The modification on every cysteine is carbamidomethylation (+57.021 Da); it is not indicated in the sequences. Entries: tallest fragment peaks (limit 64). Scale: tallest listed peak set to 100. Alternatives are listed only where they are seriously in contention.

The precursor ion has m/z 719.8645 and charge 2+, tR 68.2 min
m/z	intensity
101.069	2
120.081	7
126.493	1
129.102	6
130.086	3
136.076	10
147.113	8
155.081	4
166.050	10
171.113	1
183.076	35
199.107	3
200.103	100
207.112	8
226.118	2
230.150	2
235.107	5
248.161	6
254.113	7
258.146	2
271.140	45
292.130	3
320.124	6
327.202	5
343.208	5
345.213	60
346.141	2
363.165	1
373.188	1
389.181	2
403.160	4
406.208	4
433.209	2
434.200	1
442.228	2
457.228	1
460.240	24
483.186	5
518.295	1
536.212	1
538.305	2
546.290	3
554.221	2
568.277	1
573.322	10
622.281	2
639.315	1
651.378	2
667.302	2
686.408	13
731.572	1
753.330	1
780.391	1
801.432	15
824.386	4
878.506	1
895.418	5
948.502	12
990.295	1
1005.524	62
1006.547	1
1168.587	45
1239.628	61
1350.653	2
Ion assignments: Imm-Q at 101.069, Imm-F at 120.081, y1-H2O at 129.102, y1-NH3 at 130.086, Imm-Y at 136.076, y1 at 147.113, PT-CO internal at 171.113, b2-NH3 at 183.076, PT internal at 199.107, b2 at 200.103, AY-CO internal at 207.112, y2-H2O at 230.150, AY internal at 235.107, y2 at 248.161, b3-NH3 at 254.113, b3 at 271.140, AYG internal at 292.130, GFD internal at 320.124, y3-H2O at 327.202, y3 at 345.213, QAY internal at 363.165, a4 at 406.208, GFDL internal at 433.209, b4 at 434.200, y4-H2O at 442.228, DLLD internal at 457.228, y4 at 460.240, YGFD internal at 483.186, y5 at 573.322, y6 at 686.408, y7 at 801.432, y8 at 948.502, y9 at 1005.524, y10 at 1168.587, y11 at 1239.628, y12-NH3 at 1350.653
Leading candidate: AQAYGFDLLDPTK
P(correct): 0.99
Formula: C66H99N15O21
Precursor mass error: +0.3 ppm
Intensity explained: 90%
From protein: Catalase (SMACR_06468, A0A8S8ZN54)
Position in protein: 320-332
Taxon: Sordaria macrospora
Precursor neutral mass: 1437.714 Da

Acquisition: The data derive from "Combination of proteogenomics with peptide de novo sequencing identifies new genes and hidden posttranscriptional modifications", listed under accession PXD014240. The sample was sourced from Sordaria macrospora. Conditions of this sample: strain: R19027 (wild type); genotype: wild type; genome: PRJNA391581; material: mycelium; time: 7 days; medium: BMM liquid medium; method: trypsin digestion, pH 8. Digestion: trypsin.